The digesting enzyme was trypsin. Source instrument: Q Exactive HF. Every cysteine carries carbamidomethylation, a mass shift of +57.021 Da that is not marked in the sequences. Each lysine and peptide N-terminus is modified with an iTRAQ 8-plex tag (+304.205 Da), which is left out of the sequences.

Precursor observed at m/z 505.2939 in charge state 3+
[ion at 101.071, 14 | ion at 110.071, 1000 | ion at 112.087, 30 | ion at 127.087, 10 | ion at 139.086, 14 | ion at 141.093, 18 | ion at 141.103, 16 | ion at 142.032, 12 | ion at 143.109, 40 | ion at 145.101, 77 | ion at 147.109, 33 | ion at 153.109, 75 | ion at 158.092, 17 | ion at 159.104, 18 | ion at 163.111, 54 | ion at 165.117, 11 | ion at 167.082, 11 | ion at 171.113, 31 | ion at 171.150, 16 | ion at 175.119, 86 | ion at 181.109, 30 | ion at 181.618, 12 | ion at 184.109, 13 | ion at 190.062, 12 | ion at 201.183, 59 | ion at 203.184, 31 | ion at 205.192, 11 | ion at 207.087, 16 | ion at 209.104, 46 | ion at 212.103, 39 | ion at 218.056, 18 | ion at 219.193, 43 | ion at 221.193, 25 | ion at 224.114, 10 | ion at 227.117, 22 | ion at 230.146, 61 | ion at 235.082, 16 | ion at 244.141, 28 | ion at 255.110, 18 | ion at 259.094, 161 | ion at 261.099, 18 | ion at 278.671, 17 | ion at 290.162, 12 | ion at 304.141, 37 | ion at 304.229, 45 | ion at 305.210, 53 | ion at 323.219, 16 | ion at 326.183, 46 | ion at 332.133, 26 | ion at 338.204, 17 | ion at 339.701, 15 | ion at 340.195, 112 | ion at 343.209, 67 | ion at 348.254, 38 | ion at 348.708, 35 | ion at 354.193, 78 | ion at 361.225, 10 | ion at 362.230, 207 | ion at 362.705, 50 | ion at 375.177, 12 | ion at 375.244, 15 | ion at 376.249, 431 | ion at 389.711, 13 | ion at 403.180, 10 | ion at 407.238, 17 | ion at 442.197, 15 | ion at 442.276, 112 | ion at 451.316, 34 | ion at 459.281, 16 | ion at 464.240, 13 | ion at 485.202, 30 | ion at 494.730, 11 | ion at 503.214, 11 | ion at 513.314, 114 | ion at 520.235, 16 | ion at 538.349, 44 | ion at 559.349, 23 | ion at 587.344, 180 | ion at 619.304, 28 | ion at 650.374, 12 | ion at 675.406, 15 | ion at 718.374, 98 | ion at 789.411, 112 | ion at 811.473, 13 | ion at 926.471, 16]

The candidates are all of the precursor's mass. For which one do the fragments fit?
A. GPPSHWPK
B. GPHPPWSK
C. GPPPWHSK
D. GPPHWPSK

C, sequence GPPPWHSK. Series b and y, matched ions: 3 for A, 4 for B, 6 for C and 4 for D.

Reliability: very likely
Peaks accounted for:
  451.316 y1
  538.349 y2
  675.406 y3
  338.204 y3^2+
  362.230 b1
  459.281 b2
  110.071 Imm-H
  305.210 cleaved tag